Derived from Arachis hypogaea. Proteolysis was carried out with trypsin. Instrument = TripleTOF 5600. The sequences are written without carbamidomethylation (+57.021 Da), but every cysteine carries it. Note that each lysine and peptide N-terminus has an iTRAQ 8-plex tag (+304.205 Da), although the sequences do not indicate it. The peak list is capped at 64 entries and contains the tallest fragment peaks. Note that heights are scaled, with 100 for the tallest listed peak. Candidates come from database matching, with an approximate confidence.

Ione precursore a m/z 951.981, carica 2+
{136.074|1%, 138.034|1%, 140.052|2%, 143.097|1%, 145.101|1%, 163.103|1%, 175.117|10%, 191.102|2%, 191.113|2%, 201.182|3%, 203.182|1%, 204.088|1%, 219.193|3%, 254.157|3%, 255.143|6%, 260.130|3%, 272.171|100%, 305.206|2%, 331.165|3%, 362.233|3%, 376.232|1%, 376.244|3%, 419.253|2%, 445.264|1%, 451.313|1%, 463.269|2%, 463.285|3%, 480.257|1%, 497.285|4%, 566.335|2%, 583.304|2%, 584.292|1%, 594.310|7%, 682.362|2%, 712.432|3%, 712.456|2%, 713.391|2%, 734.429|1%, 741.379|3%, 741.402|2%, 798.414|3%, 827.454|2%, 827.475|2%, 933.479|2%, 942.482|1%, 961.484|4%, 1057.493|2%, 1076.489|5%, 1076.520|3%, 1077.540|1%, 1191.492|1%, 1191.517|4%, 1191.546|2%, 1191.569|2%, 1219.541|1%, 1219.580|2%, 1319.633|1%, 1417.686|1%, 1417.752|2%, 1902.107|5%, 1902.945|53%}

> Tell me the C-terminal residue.
Arginine, written R.

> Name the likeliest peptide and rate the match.
GTMFGYN[Deamidated]DLIVDPR [0.99]

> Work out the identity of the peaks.
  175.117 y1
  272.171 y2
  712.432 y6
  827.454 y7
  942.482 y8
  362.233 b1
  463.285 b2
  594.310 b3
  741.402 b4
  798.414 b5
  961.484 b6
  1076.489 b7
  1191.517 b8
  1417.686 b10
  255.143 y2-NH3
  445.264 b2-H2O
  566.335 a3
  713.391 a4
  933.479 a6
  1902.945 parent
  136.074 Imm-Y

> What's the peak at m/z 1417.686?
That peak, m/z 1417.686, is b10: the first 10 residues (GTMFGYNDLI), charge 1+.

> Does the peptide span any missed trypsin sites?
The peptide contains none.

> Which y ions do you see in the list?
y1, y2, y6, y7 and y8.

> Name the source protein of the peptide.
3-deoxy-8-phosphooctulonate synthase (Ahy_A04g017877, A0A445DCB5), residues 167 to 180.